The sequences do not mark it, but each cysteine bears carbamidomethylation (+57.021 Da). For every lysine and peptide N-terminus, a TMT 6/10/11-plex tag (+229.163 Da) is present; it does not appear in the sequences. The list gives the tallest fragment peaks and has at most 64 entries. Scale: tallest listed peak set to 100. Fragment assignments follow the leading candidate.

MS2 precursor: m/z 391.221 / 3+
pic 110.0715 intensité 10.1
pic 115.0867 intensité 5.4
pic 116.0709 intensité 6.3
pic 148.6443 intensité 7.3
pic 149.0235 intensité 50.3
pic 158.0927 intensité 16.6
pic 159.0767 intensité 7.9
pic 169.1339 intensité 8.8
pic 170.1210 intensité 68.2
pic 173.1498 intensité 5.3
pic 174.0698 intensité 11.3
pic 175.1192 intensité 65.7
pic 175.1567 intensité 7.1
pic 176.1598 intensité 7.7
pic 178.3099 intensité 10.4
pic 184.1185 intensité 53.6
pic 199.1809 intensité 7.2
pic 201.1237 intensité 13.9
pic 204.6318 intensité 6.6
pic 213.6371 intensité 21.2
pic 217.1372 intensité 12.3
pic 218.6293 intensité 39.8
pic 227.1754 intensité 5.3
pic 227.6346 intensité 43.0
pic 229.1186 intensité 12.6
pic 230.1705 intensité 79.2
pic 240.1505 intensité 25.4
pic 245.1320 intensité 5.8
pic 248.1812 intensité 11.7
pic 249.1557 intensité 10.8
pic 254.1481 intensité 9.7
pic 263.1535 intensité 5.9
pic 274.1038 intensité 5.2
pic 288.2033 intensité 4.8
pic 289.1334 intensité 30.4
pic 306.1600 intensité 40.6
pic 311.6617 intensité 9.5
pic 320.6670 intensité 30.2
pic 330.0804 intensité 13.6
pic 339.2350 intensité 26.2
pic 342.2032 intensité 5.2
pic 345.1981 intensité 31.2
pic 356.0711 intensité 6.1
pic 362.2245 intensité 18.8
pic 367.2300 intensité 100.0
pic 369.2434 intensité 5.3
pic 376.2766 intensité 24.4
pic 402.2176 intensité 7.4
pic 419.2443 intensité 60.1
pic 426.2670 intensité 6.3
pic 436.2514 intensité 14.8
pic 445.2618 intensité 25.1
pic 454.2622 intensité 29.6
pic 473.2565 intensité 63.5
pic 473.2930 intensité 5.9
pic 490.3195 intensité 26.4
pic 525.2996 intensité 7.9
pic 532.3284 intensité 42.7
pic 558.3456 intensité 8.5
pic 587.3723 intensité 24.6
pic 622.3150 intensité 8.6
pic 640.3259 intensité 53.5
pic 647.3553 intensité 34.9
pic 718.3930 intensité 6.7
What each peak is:
110.07 → imm. H
158.09 → y1-NH3+
159.08 → int. SA
175.12 → y1+
184.12 → b1++
199.18 → int. LL-CO
201.12 → int. DL-CO
217.14 → int. LM-CO
218.63 → b2-H2O++
227.18 → int. LL
227.63 → b2++
229.12 → int. DL
230.17 → whole tag
245.13 → int. LM
254.15 → b3-H2O++
263.15 → b3++
274.10 → int. SAD
289.13 → y2-NH3+
306.16 → y2+
311.66 → b4-H2O++
320.67 → b4++
339.24 → a1+
342.20 → int. DLL
367.23 → b1+
402.22 → y3-NH3+
419.24 → y3+
426.27 → a2+
436.25 → b2-H2O+
454.26 → b2+
525.30 → b3+
532.33 → y4+
622.32 → b4-H2O+
640.33 → b4+
647.36 → y5+
718.39 → y6+
Likeliest peptide: HSADLLMR
Assignment confidence: confident
Close rivals: none close
Theoretical neutral mass: 1170.6382 Da
Bond coverage: 7 of 7
Neutral mass: 1170.641 Da
Order not fixed by the main ion series: none

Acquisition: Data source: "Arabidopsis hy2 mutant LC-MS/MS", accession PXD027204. The sample was sourced from Arabidopsis thaliana. Conditions of this sample: strain: Col-4; material: seedlings; genotype: wild type; medium: half-strength Murashige and Skoog, 1% sucrose, agar; fraction: 5. Peptides were produced with trypsin as the protease. Data were collected with HCD fragmentation on Orbitrap Fusion Lumos.